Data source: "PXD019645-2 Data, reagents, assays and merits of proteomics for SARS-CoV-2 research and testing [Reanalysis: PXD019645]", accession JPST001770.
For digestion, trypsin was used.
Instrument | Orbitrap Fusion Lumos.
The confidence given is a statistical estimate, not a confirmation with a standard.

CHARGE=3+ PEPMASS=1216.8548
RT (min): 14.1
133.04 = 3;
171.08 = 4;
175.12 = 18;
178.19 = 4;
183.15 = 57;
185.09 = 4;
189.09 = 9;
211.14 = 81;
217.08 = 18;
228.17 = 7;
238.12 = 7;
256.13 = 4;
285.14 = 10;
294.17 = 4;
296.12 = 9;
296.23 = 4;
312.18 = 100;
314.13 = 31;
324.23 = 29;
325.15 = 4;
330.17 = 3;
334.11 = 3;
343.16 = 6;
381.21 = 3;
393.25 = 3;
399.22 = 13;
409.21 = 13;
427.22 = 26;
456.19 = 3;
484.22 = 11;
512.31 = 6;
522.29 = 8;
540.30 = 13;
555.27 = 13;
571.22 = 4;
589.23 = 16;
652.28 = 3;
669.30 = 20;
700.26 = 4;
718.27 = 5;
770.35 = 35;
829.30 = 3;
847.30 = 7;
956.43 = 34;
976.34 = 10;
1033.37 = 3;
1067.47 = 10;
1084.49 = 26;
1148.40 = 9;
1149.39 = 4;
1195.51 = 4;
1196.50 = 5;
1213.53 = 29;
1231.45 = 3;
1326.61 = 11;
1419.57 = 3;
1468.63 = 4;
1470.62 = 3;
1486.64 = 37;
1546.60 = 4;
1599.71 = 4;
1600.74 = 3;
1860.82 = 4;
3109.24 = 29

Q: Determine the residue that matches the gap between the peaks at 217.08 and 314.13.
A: That is a gap of 97.05, so it matches proline (P) (residue mass 97.05).

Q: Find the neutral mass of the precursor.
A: 3647.543 Da [(m/z − 1.00728) × 3].

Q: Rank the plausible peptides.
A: SEPLLPSASMDEEEGDTC(cam)TIC(cam)LEQWTNAGDHR
Assignment confidence: high
Close rivals: none found

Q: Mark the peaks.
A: 312.18 -> y(2), 211.14 -> int PL, 183.15 -> int PL-CO, 1486.64 -> y(12), 770.35 -> y(7), 956.43 -> y(8), 314.13 -> b(3), 3109.24 -> y(27), 1213.53 -> y(10), 324.23 -> int PLL, 427.22 -> b(4), 1084.49 -> y(9), 669.30 -> y(6), 175.12 -> y(1), 217.08 -> b(2), 589.23 -> int PSASMD, 399.22 -> a(4), 409.21 -> b(4)-H2O, 540.30 -> b(5), 555.27 -> y(5), 484.22 -> y(4), 1326.61 -> y(11), 296.12 -> b(3)-H2O, 189.09 -> a(2), 522.29 -> b(5)-H2O, 238.12 -> int PSA-H2O, 512.31 -> a(5), 343.16 -> int PSAS, 1196.50 -> y(20)(2+), 1468.63 -> y(12)-H2O, 185.09 -> int PS, 256.13 -> int PSA, 1860.82 -> y(15), 294.17 -> y(2)-H2O, 652.28 -> y(6)-NH3, 133.04 -> imm(C(cam)), 334.11 -> int SMD

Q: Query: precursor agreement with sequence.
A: Using the theoretical m/z of 1216.8556, one obtains an error of -0.7 ppm.